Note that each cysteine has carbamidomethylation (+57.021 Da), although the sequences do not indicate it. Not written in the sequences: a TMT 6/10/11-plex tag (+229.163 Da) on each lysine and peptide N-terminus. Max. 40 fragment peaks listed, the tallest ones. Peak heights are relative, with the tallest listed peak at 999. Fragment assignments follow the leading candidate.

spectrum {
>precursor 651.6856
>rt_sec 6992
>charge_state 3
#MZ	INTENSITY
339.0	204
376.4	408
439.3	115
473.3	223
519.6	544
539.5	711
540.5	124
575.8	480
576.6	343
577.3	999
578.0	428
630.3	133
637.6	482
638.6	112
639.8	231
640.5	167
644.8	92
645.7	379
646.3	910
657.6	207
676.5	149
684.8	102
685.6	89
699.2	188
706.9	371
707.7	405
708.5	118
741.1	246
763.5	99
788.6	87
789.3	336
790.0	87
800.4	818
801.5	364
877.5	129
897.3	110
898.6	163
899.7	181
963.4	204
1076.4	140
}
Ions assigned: y1 (376.4); y2 (539.5); y3 (676.5); y3²⁺ (339.0); y4 (763.5); y5 (877.5); y5²⁺ (439.3); y7²⁺ (577.3); y9²⁺ (684.8); y10²⁺ (741.1); b2 (473.3); b5 (800.4); b6 (963.4); b7 (1076.4); b9²⁺ (639.8); b10²⁺ (707.7); b11²⁺ (789.3); parent-H2O³⁺ (645.7); y2 13C (540.5); b5 13C (801.5)
Candidate: QDLVDYINSHYK - secure, 99%
Chemical formula: C83[13C]8H139N19[15N]2O26
Calculated mass: 1952.0409 Da
Precursor mass error: -3.0 ppm
Share of listed intensity explained: 55%
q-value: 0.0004
Species: Sparus aurata
Neutral mass: 1952.035 Da
Residues the ladder does not order: Q1-D2, V4-D5

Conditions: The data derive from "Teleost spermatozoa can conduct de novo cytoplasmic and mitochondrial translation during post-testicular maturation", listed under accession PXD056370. The sample was taken from Sparus aurata. For digestion, trypsin was used. The fragments were produced by CID. The fragment scans are low resolution (about ±0.5 m/z).